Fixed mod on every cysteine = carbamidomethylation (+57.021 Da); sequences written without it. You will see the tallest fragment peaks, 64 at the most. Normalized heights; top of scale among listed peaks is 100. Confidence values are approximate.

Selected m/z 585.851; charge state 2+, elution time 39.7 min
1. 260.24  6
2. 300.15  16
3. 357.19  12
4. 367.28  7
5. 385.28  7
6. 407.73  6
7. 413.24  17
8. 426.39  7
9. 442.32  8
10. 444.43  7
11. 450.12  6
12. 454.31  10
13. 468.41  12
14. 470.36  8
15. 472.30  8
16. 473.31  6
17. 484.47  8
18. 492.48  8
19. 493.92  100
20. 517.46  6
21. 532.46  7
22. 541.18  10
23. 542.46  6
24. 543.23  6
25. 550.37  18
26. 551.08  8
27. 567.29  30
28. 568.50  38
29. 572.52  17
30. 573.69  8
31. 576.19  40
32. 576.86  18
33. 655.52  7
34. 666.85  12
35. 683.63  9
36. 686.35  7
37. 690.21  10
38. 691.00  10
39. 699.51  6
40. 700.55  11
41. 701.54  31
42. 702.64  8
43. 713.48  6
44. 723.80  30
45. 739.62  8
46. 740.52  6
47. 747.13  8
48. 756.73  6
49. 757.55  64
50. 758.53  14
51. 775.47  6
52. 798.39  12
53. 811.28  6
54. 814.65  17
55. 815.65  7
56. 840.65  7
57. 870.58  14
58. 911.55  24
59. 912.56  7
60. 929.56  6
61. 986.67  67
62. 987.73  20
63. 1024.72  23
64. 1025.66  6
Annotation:
y2: 260.24
y4: 444.43
y5: 572.52
y6: 701.54
y7: 814.65
y8: 929.56
y9: 986.67
y9²⁺: 493.92
y10²⁺: 550.37
b4: 357.19
b5: 470.36
b8: 798.39
b9: 911.55
b10: 1024.72
y4-H2O: 426.39
a5: 442.32
a7: 699.51
precursor-H2O²⁺: 576.86
y5 iso1: 573.69
y6 iso1: 702.64
y7 iso1: 815.65
y9 iso1: 987.73
b10 iso1: 1025.66
Proposed peptide: AIGDIEKAILK (90%)
Modifications: none
Share of listed intensity explained: 46%
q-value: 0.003
Source protein: Ribosome-recycling factor (frr, P81101)
Protein's organism: Bacillus subtilis
Residues the ladder does not order: none

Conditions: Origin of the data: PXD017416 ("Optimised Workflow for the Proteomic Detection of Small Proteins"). The origin of the sample is Bacillus subtilis subsp. subtilis str. 168. Recorded for this sample: strain: 168 trp+; material: cells (intracellular proteins); extract: Arg-C digest; method: LTQ Orbitrap Elite, CID. MS2 fragmentation method: CID. Low-resolution MS/MS; allow 0.5 m/z on fragment masses.